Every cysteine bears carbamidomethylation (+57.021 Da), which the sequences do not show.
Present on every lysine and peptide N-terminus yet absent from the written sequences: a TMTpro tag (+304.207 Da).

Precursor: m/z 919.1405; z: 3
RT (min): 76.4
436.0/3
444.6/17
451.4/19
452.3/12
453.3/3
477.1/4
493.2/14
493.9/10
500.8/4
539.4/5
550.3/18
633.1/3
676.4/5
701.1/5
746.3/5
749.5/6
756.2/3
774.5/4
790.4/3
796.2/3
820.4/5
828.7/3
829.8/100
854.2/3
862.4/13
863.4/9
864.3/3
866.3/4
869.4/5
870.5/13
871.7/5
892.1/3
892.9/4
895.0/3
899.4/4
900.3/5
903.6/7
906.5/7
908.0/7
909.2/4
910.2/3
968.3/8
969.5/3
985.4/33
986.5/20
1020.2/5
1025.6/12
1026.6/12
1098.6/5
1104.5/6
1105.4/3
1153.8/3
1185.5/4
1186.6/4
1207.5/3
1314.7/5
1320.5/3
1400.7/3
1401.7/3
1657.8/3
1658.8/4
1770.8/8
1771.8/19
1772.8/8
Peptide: FSPLLYCQSQELPNGS[Phospho]VK (99%)
Modifications: phosphorylation on S16
Elemental formula: C108[13C]14H194N25[15N]4O38PS
Matched intensity: 65%
Bonds covered: 12 of 17
Source protein: Na(+)/H(+) exchange regulatory cofactor NHE-RF3 (Pdzk1, Q9JIL4)
Protein positions: 333-350
Species: Mus musculus
Neutral mass: 2754.400 Da
Order not shown by the fragments: F1-S2, P3-L4, Q8-S9, Q10-E11, P13-N14
Labelled peaks:
451.4: y1
550.3: y2
774.5: y4
985.4: y6
493.2: y6^2+
1098.6: y7
539.4: b2
749.5: b4
862.4: b5
1025.6: b6
1185.5: b7
1400.7: b9
701.1: b9^2+
1657.8: b11
829.8: b11^2+
1770.8: b12
1020.2: b15^2+
676.4: y4-H3PO4
790.4: y5-H3PO4
870.5: y5-H2O
968.3: y6-NH3
500.8: y7-H3PO4^2+
820.4: b11-H2O^2+
444.6: y5^2+ or y6-H3PO4^2+
863.4: b5 13C
871.7: y5-H2O 13C
969.5: y6-NH3 13C
986.5: y6 13C

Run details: The specimen is from Mus musculus. Recorded for this sample: strain: Collaborative Cross strains (mixed in multiplex); material: kidney; treatment: fasted 6 hours; extract: Fe-NTA phosphopeptide enrichment; multiplexed samples: male and female mice of 58 Collaborative Cross strains plus pooled reference. The digesting enzyme was Lys-C. Fragmentation was done with CID. The fragment scans are low resolution (about ±0.5 m/z).